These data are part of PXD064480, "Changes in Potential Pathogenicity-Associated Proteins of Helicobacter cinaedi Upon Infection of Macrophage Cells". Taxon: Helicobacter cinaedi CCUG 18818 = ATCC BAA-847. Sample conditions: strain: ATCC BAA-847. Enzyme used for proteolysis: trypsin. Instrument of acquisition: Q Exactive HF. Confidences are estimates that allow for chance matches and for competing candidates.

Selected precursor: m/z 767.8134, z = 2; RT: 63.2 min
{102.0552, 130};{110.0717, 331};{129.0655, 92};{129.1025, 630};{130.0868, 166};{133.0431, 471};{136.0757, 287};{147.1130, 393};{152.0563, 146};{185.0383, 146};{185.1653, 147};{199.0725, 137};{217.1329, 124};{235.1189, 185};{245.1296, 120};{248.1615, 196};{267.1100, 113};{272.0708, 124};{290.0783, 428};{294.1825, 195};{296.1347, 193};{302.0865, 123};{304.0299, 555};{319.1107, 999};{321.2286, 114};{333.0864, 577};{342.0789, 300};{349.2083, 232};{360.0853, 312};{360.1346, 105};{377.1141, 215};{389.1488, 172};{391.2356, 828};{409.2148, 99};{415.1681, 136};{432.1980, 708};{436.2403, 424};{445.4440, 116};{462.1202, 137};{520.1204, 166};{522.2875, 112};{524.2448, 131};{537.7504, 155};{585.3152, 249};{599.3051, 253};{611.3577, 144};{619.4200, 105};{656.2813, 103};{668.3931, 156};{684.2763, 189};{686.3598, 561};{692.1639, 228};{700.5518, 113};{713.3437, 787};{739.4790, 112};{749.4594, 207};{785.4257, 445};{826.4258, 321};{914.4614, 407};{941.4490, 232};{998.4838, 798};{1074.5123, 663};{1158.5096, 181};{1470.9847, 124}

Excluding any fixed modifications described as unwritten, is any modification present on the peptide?
Yes, it has carbamidomethylation on C1 and carbamidomethylation on C4.

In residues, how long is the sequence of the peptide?
Residue count: 13.

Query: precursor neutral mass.
Evaluating 2 × (m/z − 1.00728) gives 1533.612 Da.

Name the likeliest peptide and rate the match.
C(cam)SEC(cam)GDINYSTTK
Chance of being right: 95%
Alternative assignments: C(cam)ESC(cam)GDINYSTTK - 5%
These differ by one swap of neighbours.

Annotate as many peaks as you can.
102.0552 immonium E | 129.1025 y1-H2O | 130.0868 y1-NH3 | 133.0431 a1 | 136.0757 immonium Y | 147.1130 y1 | 248.1615 y2 | 333.0864 int(C(cam)GD) | 349.2083 y3 | 377.1141 b3 | 436.2403 y4 | 599.3051 y5 | 713.3437 y6 | 826.4258 y7 | 941.4490 y8 | 998.4838 y9 | 1158.5096 y10